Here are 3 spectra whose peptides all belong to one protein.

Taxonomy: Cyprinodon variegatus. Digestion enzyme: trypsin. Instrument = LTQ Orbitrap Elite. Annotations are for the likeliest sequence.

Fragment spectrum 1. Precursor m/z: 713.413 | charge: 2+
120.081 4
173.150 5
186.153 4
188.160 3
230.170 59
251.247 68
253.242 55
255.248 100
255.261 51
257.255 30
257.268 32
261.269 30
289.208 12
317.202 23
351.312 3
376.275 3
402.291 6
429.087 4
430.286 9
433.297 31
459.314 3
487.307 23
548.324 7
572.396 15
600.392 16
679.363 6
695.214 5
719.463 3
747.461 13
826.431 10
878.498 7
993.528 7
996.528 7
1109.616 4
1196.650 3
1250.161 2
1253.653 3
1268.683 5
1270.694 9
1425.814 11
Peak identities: y1 +K(+229.16) 376.275, y2 +G 433.297, y3 +D 548.324, y4 +M 679.363, y5 +F 826.431, y7 +GL 996.528, y8 +L 1109.616, b1 +(+229.16)-S 317.202, b2 +L 430.286, b3 +G 487.307, b4 +L 600.392, b5 +F 747.461, b6 +M 878.498, b7 +D 993.528, a1 289.208, a2 402.291, a3 459.314, a4 572.396, a5 719.463, p 1425.814, F immonium 120.081, whole tag 230.170
Proposed sequence: (+229.16)-SLGLFMDGK(+229.16)
Reliability: 99%

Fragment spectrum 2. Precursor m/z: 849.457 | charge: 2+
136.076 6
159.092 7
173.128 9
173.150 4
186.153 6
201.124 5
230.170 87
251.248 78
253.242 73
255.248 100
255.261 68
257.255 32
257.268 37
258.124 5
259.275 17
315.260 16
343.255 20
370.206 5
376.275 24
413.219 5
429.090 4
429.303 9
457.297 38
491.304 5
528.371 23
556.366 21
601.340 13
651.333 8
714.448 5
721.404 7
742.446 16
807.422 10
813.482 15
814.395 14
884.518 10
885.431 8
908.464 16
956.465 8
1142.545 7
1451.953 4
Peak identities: y1 +K(+229.16) 376.275, y2 +D 491.304, y3 +C(+57.02) 651.333, y4 +Y 814.395, y5 +A 885.431, y6 +A 956.465, y7 +W 1142.545, b1 +(+229.16)-L 343.255, b2 +N 457.297, b3 +V 556.366, b4 +W 742.446, b5 +A 813.482, b6 +A 884.518, a1 315.260, a2 429.303, a3 528.371, a4 714.448, Y immonium 136.076, W immonium 159.092, whole tag 230.170
Proposed sequence: (+229.16)-LNVWAAYC(+57.02)DK(+229.16)
Reliability: 99%

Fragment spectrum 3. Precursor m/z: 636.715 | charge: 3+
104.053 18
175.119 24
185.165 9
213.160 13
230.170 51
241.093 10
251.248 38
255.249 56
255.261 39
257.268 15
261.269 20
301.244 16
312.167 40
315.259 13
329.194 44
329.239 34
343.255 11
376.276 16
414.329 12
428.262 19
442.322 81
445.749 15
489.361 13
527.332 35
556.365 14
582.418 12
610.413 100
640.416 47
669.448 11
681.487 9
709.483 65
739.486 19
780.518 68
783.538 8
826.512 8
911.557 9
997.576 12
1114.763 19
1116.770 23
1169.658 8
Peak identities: y1 +R 175.119, y3 +PG 329.194, y4 +V 428.262, y5 +V 527.332, y6 +I 640.416, y7 +V 739.486, y8 +S 826.512, y10 +GN 997.576, b1 +(+229.16)-V 329.239, b2 +L 442.322, b4 +PA 610.413, b5 +V 709.483, b6 +A 780.518, b7 +M 911.557, b10 +GNS 1169.658, y3-NH3 312.167, a1 301.244, a2 414.329, a4 582.418, a5 681.487, internal VI-CO 185.165, internal VI 213.160, M immonium 104.053, whole tag 230.170
Proposed sequence: (+229.16)-VLPAVAMGNSVIVVPGR
Reliability: 99%

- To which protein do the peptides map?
  Aldehyde dehydrogenase 16 family, member A1 (A0A3Q2FW60).

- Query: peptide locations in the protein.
  SLGLFMDGK (37-45), VLPAVAMGNSVIVVPGR (176-192), LNVWAAYCDK (610-619).

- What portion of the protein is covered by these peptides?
  A total of 36 of 788 residues (5%).